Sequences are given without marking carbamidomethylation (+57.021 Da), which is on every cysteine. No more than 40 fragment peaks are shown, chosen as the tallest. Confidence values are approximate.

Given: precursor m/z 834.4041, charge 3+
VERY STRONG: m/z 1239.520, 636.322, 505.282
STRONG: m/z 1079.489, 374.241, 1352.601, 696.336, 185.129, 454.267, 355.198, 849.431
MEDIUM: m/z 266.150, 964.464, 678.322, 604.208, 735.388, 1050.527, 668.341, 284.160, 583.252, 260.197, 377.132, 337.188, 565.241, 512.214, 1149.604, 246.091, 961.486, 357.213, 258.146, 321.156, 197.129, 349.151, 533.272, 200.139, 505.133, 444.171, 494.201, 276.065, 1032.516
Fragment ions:
185.129 b2
197.129 internal PV
246.091 internal MN
258.146 internal LSG
260.197 y2
266.150 internal PVS-H2O
276.065 internal CD
284.160 internal PVS
349.151 internal SGGF
355.198 internal PVSA
357.213 y3-NH3
374.241 y3
377.132 internal MMN
444.171 internal DDNV
454.267 internal PVSAV
505.133 internal CDDN
505.282 y4
533.272 b6
636.322 y5
668.341 a7
678.322 b7-H2O
696.336 b7
735.388 y6
849.431 y7
961.486 b10-H2O
964.464 y8
1032.516 b11-H2O
1050.527 b11
1079.489 y9
1149.604 b12
1239.520 y10
1352.601 y11
Putative peptide: ALSGGFYPVSAVLCDDNVMMNIK - 99%
Mods: only the fixed ones; Error: +4.2 ppm; Bonds covered: 14 of 22; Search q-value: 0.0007; Precursor neutral mass: 2500.190 Da; Stretches of unproven order: A1-L2, S3-F6, P8-A11, I22-K23

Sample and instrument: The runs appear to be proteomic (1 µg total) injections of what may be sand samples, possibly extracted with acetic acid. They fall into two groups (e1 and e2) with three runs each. For digestion, trypsin was used. Fragmentation: HCD.